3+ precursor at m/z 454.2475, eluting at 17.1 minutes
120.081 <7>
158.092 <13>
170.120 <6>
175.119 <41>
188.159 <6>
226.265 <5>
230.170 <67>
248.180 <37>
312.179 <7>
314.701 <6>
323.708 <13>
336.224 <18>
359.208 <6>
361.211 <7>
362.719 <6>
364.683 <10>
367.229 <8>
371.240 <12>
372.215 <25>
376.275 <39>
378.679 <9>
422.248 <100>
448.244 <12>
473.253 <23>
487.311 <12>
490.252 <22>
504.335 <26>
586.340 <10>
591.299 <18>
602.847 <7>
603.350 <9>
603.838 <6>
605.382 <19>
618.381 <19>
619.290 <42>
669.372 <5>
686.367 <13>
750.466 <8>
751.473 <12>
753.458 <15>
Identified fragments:
- y1 +K[+229.1629], 376.28
- y2 +Q, 504.34
- y3 +T, 605.38
- b1 +[+229.1629]-M, 361.21
- b2 +E, 490.25
- b3 +E, 619.29
- b4^2 +H, 378.68
- y2-NH3, 487.31
- y4-H2O^2, 362.72
- a3, 591.30
- precursor-H2O^3, 448.24
- whole tag, 230.17
Putative peptide: [+229.1629]-MEEHTQK[+229.1629] (99%)
PTMs: a TMT 6/10/11-plex tag on the N-terminus and a TMT 6/10/11-plex tag on K7; Calculated monoisotopic mass: 1359.7222 Da; Precursor error: -1.1 ppm; Bond coverage: 6 of 6; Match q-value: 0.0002; Precursor neutral mass: 1359.721 Da; Order not fixed by the main ion series: none

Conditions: Material from Homo sapiens was analysed. Sample conditions: strain: SaOS-2; material: osteosarcoma cells; tmt mix: MST4 overexpression and empty vector control, three replicates each. The enzyme used for digestion was trypsin. Mass spectrometer Orbitrap Fusion, fragmentation HCD.